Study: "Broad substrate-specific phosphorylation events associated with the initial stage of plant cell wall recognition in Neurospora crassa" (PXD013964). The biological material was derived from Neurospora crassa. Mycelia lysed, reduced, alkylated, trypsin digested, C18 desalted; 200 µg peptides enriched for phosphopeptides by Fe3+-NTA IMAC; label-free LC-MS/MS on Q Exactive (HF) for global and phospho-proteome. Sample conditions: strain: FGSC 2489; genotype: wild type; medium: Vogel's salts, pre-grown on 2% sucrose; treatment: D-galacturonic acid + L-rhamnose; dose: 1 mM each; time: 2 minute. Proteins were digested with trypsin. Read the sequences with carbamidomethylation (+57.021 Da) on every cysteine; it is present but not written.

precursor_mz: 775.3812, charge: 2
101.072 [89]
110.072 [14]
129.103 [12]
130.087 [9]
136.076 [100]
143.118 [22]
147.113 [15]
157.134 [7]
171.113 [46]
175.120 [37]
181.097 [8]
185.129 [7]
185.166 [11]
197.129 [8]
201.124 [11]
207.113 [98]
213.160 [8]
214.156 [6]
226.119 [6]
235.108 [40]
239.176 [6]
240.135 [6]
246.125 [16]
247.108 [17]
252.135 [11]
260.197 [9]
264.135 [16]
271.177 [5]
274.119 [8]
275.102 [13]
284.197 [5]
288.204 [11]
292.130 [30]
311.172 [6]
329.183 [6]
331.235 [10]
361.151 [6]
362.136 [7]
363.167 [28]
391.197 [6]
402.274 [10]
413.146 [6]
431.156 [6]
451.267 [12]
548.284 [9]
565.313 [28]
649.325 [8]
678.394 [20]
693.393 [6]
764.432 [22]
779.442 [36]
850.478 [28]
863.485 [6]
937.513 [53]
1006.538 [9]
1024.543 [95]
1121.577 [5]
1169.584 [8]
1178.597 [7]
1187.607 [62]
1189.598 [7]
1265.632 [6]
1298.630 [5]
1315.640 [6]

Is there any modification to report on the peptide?
No, none to report.

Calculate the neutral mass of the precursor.
1548.748 Da, where the mass equals 2 times (m/z − 1.00728).

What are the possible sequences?
AYQYSSATLNYIR
Certainty: good, 90%

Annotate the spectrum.
175.120: y1+, 288.204: y2+, 451.267: y3+, 565.313: y4+, 678.394: y5+, 779.442: y6+, 850.478: y7+, 937.513: y8+, 1024.543: y9+, 1187.607: y10+, 235.108: b2+, 363.167: b3+, 271.177: y2-NH3+, 548.284: y4-NH3+, 1006.538: y9-H2O+, 1298.630: y11-NH3+, 649.325: y11-H2O++, 207.113: a2+, 264.135: YQ-CO internal, 292.130: YQ internal, 311.172: TLN-H2O internal, 329.183: TLN internal, 391.197: LNY internal, 101.072: imm Q, 136.076: imm Y

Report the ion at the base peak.
m/z 136.076: imm Y, the immonium ion of tyrosine.